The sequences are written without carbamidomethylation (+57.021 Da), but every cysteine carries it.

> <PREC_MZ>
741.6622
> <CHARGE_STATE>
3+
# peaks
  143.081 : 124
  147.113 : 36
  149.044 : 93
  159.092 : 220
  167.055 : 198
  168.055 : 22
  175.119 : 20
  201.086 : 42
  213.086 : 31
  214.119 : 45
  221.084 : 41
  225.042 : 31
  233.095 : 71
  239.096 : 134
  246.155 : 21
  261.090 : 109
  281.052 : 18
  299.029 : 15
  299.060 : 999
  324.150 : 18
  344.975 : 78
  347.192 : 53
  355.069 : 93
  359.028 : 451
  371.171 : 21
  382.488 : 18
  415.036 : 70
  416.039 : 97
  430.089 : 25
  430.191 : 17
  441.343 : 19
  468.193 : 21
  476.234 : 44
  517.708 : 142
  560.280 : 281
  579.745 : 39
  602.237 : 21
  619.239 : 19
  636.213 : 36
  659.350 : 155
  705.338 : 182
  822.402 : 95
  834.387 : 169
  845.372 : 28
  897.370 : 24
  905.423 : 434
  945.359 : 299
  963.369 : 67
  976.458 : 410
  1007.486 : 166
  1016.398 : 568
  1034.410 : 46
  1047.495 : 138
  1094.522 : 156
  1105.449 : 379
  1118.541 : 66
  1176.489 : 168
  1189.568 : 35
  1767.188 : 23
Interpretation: METEQNETAAAAAAETQEAEK
Match confidence: 99%
Modified residues: none | Molecular formula: C88H143N25O40S | Theoretical neutral mass: 2221.9645 Da | Precursor error: +0.1 ppm | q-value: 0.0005 | Organism: Caenorhabditis elegans
Interpreted peaks:
- 143.081: int. AA
- 147.113: y1+
- 201.086: int. AE
- 214.119: int. AAA
- 233.095: a2+
- 261.090: b2+
- 347.192: y3+
- 430.191: int. AETQ
- 476.234: y4+
- 619.239: b5+
- 705.338: y6+
- 834.387: y7+
- 905.423: y8+
- 945.359: b8-H2O+
- 963.369: b8+
- 976.458: y9+
- 1016.398: b9-H2O+
- 1034.410: b9+
- 1047.495: y10+
- 1105.449: b10+
- 1118.541: y11+
- 1176.489: b11+
- 1189.568: y12+

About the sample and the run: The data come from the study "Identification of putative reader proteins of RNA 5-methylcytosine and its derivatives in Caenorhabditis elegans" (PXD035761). Biological source: Caenorhabditis elegans. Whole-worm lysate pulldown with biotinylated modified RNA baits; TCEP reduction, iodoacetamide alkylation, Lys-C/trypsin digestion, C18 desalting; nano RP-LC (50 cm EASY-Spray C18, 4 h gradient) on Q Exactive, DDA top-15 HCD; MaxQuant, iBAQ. Sample conditions: material: whole worm lysate, RNA bait pulldown; time: gravid adult; medium: NGM plates with E. coli HB101. Digestion of the proteins employed trypsin. Mass spectrometer: Q Exactive. Fragments with a clear isotope pattern were recalculated as singly charged ions.